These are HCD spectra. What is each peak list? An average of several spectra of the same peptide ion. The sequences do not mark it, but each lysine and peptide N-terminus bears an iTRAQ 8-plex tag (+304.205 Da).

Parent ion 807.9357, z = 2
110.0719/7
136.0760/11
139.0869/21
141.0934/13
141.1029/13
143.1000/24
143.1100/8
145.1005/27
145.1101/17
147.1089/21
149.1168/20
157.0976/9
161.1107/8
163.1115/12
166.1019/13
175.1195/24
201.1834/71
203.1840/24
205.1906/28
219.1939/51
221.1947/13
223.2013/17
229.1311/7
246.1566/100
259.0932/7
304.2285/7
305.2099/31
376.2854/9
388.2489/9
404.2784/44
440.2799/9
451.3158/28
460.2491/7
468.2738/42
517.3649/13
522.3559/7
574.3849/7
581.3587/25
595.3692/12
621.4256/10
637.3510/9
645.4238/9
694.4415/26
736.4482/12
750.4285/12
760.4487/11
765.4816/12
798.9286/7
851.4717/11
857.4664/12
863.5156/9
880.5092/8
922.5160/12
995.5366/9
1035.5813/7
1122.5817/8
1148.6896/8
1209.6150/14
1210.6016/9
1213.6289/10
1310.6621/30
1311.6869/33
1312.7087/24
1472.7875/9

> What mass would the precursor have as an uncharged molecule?
A neutral mass of 1613.857 Da follows from (m/z − 1.00728) × 2.

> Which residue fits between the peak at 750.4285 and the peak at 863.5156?
Gap: 113.0871 | Match: leucine or isoleucine (L/I) | Residue mass: 113.0841

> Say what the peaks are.
  136.08 immonium Y
  175.12 y1
  229.13 y2-17
  246.16 y2
  305.21 cleaved tag
  460.25 y4
  637.35 b4
  750.43 b5
  798.93 parent-18^2+
  863.52 b6
  1122.58 y10
  1209.62 y11
  1210.60 y11 13C

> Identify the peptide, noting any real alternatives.
TSSGILYEVDAR (prob. 0.99)